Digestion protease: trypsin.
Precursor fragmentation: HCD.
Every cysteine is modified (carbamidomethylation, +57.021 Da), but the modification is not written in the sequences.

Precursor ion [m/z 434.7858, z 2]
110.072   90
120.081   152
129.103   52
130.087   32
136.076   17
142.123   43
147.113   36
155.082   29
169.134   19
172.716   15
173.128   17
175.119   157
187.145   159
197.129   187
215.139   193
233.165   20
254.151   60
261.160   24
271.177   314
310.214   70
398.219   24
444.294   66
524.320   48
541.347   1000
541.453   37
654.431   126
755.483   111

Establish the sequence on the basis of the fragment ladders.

The precursor is at m/z 434.7858, its charge is 2+, and its neutral mass is 867.557 Da.

The y series is read from the C-terminus and starts from water plus a proton (19.018):
y1 175.119: +156.101 = R
y 444.294: +269.175 = a gap (could be L/I + R, in either order)
y 541.347: +97.053 = P
y 654.431: +113.084 = L/I
y 755.483: +101.052 = T
From: last y ion; to: whole peptide (MH+); difference: 113.08 = L/I

Together the steps give LTLP<269.175>R, with each open stretch written as its mass. Read L as L or I.

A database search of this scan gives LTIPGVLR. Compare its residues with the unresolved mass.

GVL weighs 269.174, for the gap of 269.175.
The whole peptide comes to 867.554 Da, against 867.557 measured.

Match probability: 99%
Fragment assignments: y1 175.119, y4 444.294, y5 541.347, y5++ 271.177, y6 654.431, y7 755.483, b2 215.139, y5-NH3 524.320, b2-H2O 197.129, b3-H2O 310.214, a2 187.145, int PG 155.082, int PGV 254.151